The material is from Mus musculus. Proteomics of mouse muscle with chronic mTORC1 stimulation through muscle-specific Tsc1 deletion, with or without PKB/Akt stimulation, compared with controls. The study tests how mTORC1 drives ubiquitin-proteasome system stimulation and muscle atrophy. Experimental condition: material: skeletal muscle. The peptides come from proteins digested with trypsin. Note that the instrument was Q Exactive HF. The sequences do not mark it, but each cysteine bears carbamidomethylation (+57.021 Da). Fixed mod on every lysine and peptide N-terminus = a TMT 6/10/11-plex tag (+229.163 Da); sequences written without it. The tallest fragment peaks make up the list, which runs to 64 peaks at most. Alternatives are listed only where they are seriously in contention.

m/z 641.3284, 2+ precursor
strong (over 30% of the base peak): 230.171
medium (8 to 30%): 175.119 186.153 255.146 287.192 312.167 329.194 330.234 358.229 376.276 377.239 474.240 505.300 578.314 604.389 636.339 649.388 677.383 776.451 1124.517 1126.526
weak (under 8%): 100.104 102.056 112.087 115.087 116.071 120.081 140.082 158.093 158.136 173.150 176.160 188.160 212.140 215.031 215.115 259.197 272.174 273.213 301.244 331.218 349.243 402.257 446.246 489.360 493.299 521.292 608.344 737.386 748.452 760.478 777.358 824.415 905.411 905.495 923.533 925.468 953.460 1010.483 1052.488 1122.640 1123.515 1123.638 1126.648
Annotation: [(175.119, "y1"), (272.174, "y2"), (329.194, "y3"), (777.358, "y7"), (905.411, "y8"), (377.239, "b1"), (505.300, "b2"), (636.339, "b3"), (737.386, "b4"), (824.415, "b5"), (953.460, "b6"), (1010.483, "b7"), (158.093, "y1-NH3"), (255.146, "y2-NH3"), (312.167, "y3-NH3"), (349.243, "a1"), (608.344, "a3"), (925.468, "a6"), (102.056, "imm(E)"), (112.087, "imm(R-NH3)"), (120.081, "imm(F)"), (230.171, "whole tag")]
Possible peptides:
#1 FQMTSEGPR - very strong, 99%
Modified residues: only the fixed ones; Cleavages seen: 8 of 8; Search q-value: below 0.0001; Stretches of unproven order: none
Another precursor seems to contribute: GAYGVVEK (2+), giving b2 358.229, y1 376.276, b3 521.292, b4 578.314, y3 604.389, b5 677.383, y5 760.478, b6 776.451, b7 905.495